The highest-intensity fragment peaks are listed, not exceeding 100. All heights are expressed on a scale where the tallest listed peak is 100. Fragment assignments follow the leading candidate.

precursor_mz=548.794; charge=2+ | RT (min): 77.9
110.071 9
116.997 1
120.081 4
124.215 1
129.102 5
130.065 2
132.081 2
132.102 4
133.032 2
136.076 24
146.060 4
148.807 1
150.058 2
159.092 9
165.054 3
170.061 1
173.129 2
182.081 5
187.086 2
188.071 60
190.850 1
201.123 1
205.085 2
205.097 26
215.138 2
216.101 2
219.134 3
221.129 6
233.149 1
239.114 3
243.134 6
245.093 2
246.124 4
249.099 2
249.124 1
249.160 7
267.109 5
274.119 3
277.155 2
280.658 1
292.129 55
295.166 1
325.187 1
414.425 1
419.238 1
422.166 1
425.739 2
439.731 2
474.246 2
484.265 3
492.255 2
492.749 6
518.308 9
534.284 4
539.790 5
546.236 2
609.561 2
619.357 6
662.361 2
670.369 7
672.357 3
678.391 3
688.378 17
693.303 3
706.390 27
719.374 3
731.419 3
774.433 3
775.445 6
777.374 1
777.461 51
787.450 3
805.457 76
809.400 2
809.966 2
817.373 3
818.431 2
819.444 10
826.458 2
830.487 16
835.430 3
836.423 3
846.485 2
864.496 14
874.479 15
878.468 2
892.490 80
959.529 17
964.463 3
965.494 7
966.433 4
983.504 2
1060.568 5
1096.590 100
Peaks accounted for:
m/z 892.490: b8
m/z 805.457: b7
m/z 292.129: y2
m/z 777.461: a7
m/z 706.390: b6
m/z 205.097: y1
m/z 136.076: immonium Y
m/z 688.378: b6-H2O
m/z 874.479: b8-H2O
m/z 864.496: a8
m/z 159.092: immonium W
m/z 518.308: b4
m/z 619.357: b5
m/z 539.790: prec-H2O(2+)
m/z 787.450: b7-H2O
m/z 678.391: a6
m/z 274.119: y2-H2O
m/z 173.129: internal VT-CO
m/z 187.086: y1-H2O
m/z 419.238: b3
m/z 201.123: internal VT
Best hit: RYVVTSVSW
Match confidence: confident, 99%
Matched intensity: 52%; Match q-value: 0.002; Taxon: Homo sapiens; Order taken from the database: R1-V3

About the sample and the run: Source organism: Homo sapiens. The sample: material: primary tumor tissue (large intestine); clinical group: colorectal adenocarcinoma; extract: HLA class I peptides (W6/32 immunoprecipitation). Protease: none. The experiment used Orbitrap Ascend as its mass spectrometer.